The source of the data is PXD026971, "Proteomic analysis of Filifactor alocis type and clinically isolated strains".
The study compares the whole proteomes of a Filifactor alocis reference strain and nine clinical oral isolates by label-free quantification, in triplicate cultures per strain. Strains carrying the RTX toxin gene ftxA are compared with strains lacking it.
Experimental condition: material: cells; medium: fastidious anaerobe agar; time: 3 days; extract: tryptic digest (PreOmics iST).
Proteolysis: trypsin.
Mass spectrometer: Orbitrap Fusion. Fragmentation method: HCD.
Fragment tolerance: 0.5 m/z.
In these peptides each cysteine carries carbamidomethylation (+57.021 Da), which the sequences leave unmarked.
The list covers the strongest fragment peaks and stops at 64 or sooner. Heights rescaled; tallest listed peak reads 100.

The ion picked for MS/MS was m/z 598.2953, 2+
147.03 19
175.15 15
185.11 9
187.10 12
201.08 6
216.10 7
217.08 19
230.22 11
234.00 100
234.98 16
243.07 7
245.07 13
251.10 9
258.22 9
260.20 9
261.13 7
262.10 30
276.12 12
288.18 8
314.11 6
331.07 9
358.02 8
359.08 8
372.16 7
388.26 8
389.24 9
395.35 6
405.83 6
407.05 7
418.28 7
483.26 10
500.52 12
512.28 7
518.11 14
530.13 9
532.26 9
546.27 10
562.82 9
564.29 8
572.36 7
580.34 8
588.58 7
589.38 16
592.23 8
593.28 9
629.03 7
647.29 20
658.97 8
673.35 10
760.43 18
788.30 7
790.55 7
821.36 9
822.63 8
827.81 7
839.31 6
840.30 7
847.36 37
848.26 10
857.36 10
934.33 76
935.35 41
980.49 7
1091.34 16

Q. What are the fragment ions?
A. 147.03 (y1) | 234.00 (a2) | 245.07 (b2-NH3) | 262.10 (b2) | 276.12 (y2) | 331.07 (b3-H2O) | 372.16 (y3-NH3) | 389.24 (y3) | 418.28 (b4-H2O) | 518.11 (y4) | 532.26 (b5-NH3 or y9-H2O++) | 589.38 (precursor-H2O++) | 647.29 (y5) | 760.43 (y6) | 847.36 (y7) | 848.26 (y7 isotope) | 934.33 (y8) | 935.35 (y8 isotope)

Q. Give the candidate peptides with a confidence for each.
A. NFSSLEELEK (confidence 0.99)

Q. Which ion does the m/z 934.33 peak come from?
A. The peak at m/z 934.33 belongs to y8, i.e. the last 8 residues (SSLEELEK), charge 1+.

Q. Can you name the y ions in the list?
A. y1, y2, y3, y4, y5, y6, y7 and y8.

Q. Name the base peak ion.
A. That peak, m/z 234.00, is a2: the first 2 residues (NF), charge 1+, minus CO.

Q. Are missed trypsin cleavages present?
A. No missed cleavages.